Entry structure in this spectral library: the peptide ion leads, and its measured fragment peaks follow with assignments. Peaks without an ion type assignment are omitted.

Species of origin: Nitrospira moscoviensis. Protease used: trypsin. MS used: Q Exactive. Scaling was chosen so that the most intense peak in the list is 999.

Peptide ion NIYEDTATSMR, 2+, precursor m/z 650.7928
136.075:182 [imm Y]
158.092:12 [y1-NH3]
175.118:77 [y1]
200.138:999 [a2]
217.081:25 [internal DT]
228.133:184 [b2]
265.117:50 [internal YE-CO]
289.131:14 [y2-NH3]
293.112:31 [internal YE]
306.157:15 [y2]
376.162:14 [y3-NH3]
391.196:42 [b3]
393.190:34 [y3]
408.138:23 [internal YED]
477.212:13 [y4-NH3]
494.239:38 [y4]
565.273:57 [y5]
666.321:196 [y6]
763.331:17 [y7-H2O]
781.346:151 [y7]
892.375:29 [y8-H2O]
893.359:13 [y8-NH3]
910.389:163 [y8]
1055.433:22 [y9-H2O]
1073.450:381 [y9]
Posterior probability: 0.99

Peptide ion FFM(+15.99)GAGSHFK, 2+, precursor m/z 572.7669
84.082:152 [imm K-NH3]
110.072:140 [imm H]
120.081:999 [imm F]
129.103:180 [y1-H2O]
130.087:63 [y1-NH3]
147.113:105 [y1]
205.064:27 [internal M(+15.99)G]
225.098:13 [internal SH]
267.150:377 [a2]
276.103:15 [internal M(+15.99)GA]
282.120:24 [internal GSH]
285.135:36 [internal HF]
294.183:67 [y2]
295.112:25 [internal FM(+15.99)]
295.145:74 [b2]
378.180:36 [b3-CH4SO]
393.700:36 [y8-CH4SO^2+]
425.697:16 [y8^2+]
431.244:52 [y3]
518.273:13 [y4]
575.296:65 [y5]
646.330:32 [y6]
685.346:15 [y7-H2O]
703.354:200 [y7]
786.390:121 [y8-CH4SO]
832.369:13 [y8-H2O]
850.392:71 [y8]
Posterior probability: 0.99